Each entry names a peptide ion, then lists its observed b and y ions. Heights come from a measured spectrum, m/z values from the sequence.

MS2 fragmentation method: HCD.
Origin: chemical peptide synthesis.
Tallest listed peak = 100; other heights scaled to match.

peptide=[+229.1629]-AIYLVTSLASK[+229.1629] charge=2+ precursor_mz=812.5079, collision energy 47
301.207,100 (b1)
376.276,15 (y1)
414.291,63 (b2)
463.308,16 (y2)
534.345,12 (y3)
577.355,54 (b3)
647.429,4 (y4)
690.439,24 (b4)
734.461,4 (y5)
789.507,8 (b5)
835.509,5 (y6)
890.555,2 (b6)
934.577,2 (y7)

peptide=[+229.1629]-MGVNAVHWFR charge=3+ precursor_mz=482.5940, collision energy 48
175.119,42 (y1)
322.187,23 (y2)
323.166,6 (y4²⁺)
361.211,35 (b1)
418.232,100 (b2)
508.267,34 (y3)
517.301,58 (b3)
631.344,84 (b4)
645.326,18 (y4)
702.381,12 (b5)
744.394,2 (y5)
801.449,1 (b6)
815.431,1 (y6)

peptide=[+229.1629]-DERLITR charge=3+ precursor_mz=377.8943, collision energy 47
175.119,100 (y1)
276.167,39 (y2)
315.674,30 (b3²⁺)
329.722,4 (y5²⁺)
345.197,85 (b1)
389.251,43 (y3)
394.243,13 (y6²⁺)
474.240,19 (b2)
502.335,35 (y4)

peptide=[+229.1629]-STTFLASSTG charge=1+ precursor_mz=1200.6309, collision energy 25
317.202,7 (b1)
418.250,10 (b2)
519.298,20 (b3)
666.366,45 (b4)
779.450,94 (b5)
850.487,100 (b6)
937.519,63 (b7)
1024.551,32 (b8)
1125.599,30 (b9)

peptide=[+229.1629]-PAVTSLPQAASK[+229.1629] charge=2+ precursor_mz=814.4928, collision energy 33
327.223,2 (b1)
376.276,16 (y1)
398.260,30 (b2)
463.308,21 (y2)
497.328,33 (b3)
534.345,15 (y3)
598.376,19 (b4)
605.382,10 (y4)
685.408,35 (b5)
798.492,52 (b6)
830.493,100 (y6)
943.577,9 (y7)
1023.604,4 (b8)
1030.609,16 (y8)
1094.641,4 (b9)
1131.657,21 (y9)
1165.678,5 (b10)
1230.725,8 (y10)
1252.710,3 (b11)
1301.763,2 (y11)